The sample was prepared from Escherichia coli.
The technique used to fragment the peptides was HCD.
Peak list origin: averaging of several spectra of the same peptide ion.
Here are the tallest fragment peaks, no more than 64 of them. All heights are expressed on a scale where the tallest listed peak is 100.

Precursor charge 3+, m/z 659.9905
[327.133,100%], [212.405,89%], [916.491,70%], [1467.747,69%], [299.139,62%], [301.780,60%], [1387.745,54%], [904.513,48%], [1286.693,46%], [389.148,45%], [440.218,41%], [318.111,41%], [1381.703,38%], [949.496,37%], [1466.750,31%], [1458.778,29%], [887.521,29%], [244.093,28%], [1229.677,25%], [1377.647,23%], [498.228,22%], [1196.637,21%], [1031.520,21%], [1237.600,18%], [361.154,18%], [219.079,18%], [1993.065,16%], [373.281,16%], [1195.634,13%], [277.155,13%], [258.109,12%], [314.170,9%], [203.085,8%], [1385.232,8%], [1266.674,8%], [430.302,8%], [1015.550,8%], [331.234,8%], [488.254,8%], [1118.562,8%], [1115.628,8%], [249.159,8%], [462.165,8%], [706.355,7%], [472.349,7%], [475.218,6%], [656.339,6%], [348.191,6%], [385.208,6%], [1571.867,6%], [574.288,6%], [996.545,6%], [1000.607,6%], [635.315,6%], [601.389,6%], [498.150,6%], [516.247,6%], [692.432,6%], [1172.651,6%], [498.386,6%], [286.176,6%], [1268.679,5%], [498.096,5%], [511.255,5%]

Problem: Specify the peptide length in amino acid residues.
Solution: Its length is 18 residues.

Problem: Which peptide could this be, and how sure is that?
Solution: YYLAT[+79.9663]GGGDISQAEVLLK
Probability correct: 0.95

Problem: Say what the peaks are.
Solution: 327.133 is b2, 299.139 is a2, 1286.693 is y13, 440.218 is b3, 887.521 is y8, 1229.677 is y12, 373.281 is y3, 1115.628 is y10, 472.349 is y4, 348.191 is internal YLA, 1000.607 is y9, 601.389 is y5, 1172.651 is y11, 1268.679 is y13-H2O, 511.255 is b4